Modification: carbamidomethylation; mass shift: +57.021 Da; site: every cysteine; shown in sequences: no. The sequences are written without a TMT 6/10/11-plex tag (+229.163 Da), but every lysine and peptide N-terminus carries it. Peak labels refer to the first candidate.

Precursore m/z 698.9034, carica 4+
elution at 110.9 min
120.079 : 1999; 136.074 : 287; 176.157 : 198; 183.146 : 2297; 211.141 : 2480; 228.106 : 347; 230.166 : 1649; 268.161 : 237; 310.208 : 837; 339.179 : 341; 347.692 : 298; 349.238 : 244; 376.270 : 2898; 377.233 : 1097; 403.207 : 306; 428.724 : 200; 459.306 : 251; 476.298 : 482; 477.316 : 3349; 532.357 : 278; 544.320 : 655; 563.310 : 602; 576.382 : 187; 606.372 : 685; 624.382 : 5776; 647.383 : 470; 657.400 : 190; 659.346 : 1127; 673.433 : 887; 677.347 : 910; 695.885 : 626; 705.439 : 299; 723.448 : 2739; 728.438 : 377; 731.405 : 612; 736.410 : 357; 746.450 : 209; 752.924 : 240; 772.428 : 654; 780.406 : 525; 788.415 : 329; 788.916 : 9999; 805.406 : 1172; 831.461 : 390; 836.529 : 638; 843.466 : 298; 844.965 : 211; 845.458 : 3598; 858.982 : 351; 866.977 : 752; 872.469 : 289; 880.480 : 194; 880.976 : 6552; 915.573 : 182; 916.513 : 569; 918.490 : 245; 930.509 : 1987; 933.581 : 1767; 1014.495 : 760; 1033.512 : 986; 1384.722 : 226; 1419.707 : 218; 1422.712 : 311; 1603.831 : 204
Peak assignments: y1 376.270 | y2 477.316 | y3 624.382 | y4 723.448 | y5 836.529 | y6 933.581 | b1 377.233 | b2 563.310 | b3 677.347 | b4 805.406 | b5 918.490 | b6 1033.512 | b7++ 695.885 | b8++ 731.405 | b9++ 788.916 | b10++ 845.458 | b11++ 880.976 | b12++ 930.509 | y2-H2O 459.306 | y3-H2O 606.372 | y4-H2O 705.439 | y6-H2O 915.573 | y10-H2O++ 657.400 | b3-H2O 659.346 | b9-NH3++ 780.406 | b11-NH3++ 872.469 | a1 349.238 | PL-CO internal 183.146 | PL internal 211.141 | AVP internal 268.161 | VPL internal 310.208 | DKA internal 544.320 | imm F 120.079 | cleaved tag 230.166
Rank 1: FWNQLDKADIAVPLVFTK [almost certain]
Molecular formula: C125[13C]12H213N26[15N]3O32; Monoisotopic mass: 2791.6245 Da; Residues the ladder does not order: none
Likely also present: FVPYYDLFM(+15.99)PSLK, 3+, precursor 698.71. Ions: b2 476.298 | y3 576.382 | y4 673.433 | b4 736.410 | b6 1014.495

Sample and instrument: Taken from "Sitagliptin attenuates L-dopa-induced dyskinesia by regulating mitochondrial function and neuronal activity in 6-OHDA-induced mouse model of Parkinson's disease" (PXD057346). Species: Mus musculus. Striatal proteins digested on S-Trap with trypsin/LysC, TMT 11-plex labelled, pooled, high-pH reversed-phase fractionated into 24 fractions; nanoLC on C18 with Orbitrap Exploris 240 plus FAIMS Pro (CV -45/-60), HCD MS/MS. Conditions of this sample: run type: fraction series; material: striatum; mixed conditions: vehicle + L-dopa and sitagliptin + L-dopa; fraction: fraction 09. Digestion enzyme: trypsin. Acquisition details: instrument Orbitrap Exploris 240, fragmentation HCD.